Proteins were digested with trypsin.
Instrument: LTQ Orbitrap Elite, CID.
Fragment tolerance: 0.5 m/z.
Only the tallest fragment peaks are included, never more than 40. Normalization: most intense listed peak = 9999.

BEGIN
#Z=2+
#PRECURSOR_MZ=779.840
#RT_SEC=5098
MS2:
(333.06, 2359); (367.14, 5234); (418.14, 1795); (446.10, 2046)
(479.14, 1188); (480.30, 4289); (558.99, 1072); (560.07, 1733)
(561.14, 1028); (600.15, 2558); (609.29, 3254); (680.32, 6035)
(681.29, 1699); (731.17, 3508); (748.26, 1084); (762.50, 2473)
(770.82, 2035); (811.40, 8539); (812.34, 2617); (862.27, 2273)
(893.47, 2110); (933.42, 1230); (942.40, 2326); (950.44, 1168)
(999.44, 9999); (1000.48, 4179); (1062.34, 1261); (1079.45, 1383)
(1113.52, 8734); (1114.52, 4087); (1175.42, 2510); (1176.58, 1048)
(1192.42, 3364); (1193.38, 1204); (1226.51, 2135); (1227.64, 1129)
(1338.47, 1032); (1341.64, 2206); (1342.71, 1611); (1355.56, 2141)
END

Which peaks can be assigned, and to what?
* 367.14 = y(3) +YGK
* 480.30 = y(4) +I
* 609.29 = y(5) +E
* 680.32 = y(6) +A
* 811.40 = y(7) +M
* 942.40 = y(8) +M
* 999.44 = y(9) +G
* 1113.52 = y(10) +N
* 1226.51 = y(11) +L
* 1341.64 = y(12) +D
* 333.06 = b(3) +GC[Carbamidomethyl]D
* 446.10 = b(4) +L
* 560.07 = b(5) +N
* 748.26 = b(7) +GM
* 950.44 = b(9) +MA
* 1079.45 = b(10) +E
* 1192.42 = b(11) +I
* 1355.56 = b(12) +Y
* 600.15 = b(6)-NH3
* 862.27 = b(8)-NH3
* 1062.34 = b(10)-NH3
* 1175.42 = b(11)-NH3
* 1338.47 = b(12)-NH3
* 418.14 = a(4)
* 770.82 = prec-H2O²⁺
* 681.29 = y(6) M+1
* 812.34 = y(7) M+1
* 1000.48 = y(9) M+1
* 1114.52 = y(10) M+1
* 1176.58 = b(11)-NH3 M+1
* 1193.38 = b(11) M+1
* 1227.64 = y(11) M+1
* 1342.71 = y(12) M+1

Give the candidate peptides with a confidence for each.
GC[Carbamidomethyl]DLNGMMAEIYGK
Confidence: 99%

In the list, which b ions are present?
b3, b4, b5, b7, b9, b10, b11 and b12.

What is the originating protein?
Pyruvate dehydrogenase E1 component alpha subunit (HNR31_002864, A0A7W0C0W6), residues 83 to 96.